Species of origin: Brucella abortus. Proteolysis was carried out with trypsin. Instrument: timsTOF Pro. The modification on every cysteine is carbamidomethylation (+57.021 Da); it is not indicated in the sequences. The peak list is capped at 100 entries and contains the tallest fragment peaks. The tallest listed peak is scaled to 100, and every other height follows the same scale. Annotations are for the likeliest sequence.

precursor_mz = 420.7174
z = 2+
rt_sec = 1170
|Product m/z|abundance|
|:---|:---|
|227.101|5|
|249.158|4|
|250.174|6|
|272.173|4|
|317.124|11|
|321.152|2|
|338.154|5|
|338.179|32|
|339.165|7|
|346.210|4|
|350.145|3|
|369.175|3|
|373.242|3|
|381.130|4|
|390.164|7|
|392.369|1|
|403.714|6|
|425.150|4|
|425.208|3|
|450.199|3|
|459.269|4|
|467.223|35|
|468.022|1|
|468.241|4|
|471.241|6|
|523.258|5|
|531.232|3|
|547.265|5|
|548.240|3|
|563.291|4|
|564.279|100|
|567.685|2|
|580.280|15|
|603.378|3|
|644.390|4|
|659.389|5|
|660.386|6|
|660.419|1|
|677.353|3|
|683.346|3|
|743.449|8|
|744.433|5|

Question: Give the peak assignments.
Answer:
y3 +AQK 346.21
y5 +AM[+15.9949] 564.28
y6 +L 677.35
y5-17 547.27
a2 249.16

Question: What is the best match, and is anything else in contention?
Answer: YLAM[+15.9949]AQK
Match probability: 0.90

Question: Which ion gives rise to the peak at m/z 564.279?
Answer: m/z 564.279 is y5: the last 5 residues (AMAQK), charge 1+.

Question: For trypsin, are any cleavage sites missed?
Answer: No missed sites.